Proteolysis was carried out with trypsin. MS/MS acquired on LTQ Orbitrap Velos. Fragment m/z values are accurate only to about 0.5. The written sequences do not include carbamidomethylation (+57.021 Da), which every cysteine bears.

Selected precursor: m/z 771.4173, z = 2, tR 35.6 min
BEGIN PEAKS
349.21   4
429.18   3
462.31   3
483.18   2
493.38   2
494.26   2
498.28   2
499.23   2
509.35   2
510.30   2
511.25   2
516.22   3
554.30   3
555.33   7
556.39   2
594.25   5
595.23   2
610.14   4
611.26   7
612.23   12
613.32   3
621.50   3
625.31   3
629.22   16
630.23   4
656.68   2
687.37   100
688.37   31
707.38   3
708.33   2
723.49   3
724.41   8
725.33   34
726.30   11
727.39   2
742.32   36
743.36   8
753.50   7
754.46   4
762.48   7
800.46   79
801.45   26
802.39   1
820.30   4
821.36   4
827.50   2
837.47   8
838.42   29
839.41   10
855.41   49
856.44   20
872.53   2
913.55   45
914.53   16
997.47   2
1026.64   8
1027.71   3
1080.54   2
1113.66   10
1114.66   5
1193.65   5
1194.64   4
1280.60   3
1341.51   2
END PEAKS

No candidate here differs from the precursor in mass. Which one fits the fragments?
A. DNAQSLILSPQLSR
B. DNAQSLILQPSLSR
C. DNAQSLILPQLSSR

Choice C, DNAQSLILPQLSSR.

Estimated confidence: confident, 99%
Peak assignments: 349.21 y3, 429.18 b4, 462.31 y4, 516.22 b5, 611.26 b6-H2O, 612.23 b6-NH3, 613.32 b6-NH3 M+1, 621.50 y11 2+, 629.22 b6, 630.23 b6 M+1, 687.37 y6, 688.37 y6 M+1, 724.41 b7-H2O, 725.33 b7-NH3, 726.30 b7-NH3 M+1, 742.32 b7, 743.36 b7 M+1, 762.48 parent-H2O 2+, 800.46 y7, 801.45 y7 M+1, 837.47 b8-H2O, 838.42 b8-NH3, 839.41 b8-NH3 M+1, 855.41 b8, 856.44 b8 M+1, 913.55 y8, 914.53 y8 M+1, 1026.64 y9, 1027.71 y9 M+1, 1080.54 b10, 1113.66 y10, 1114.66 y10 M+1, 1193.65 b11, 1194.64 b11 M+1, 1280.60 b12